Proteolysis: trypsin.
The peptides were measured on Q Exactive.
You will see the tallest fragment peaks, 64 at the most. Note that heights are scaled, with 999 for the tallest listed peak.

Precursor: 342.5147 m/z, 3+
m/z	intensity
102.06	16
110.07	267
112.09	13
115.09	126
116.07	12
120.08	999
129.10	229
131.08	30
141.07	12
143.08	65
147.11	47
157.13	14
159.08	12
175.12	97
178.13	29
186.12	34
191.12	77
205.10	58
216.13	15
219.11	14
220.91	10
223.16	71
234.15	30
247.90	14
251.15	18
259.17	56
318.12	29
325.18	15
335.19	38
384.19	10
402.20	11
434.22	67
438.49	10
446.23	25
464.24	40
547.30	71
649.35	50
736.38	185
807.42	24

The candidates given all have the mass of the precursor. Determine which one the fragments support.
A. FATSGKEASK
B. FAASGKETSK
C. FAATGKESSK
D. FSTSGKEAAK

Pick B, FAASGKETSK.

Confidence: 99%
Peak annotations:
120.08,Imm-F
129.10,y1-H2O
736.38,y7
115.09,int. AA-CO
191.12,a2
143.08,int. AA
649.35,y6
147.11,y1
464.24,y4
335.19,y3
186.12,int. GK
131.08,int. AS-CO
234.15,y2
446.23,y4-H2O
807.42,y8
102.06,Imm-E
216.13,y2-H2O
325.18,y6 2+
219.11,b2
159.08,int. AS
141.07,int. AS-H2O
402.20,int. SGKE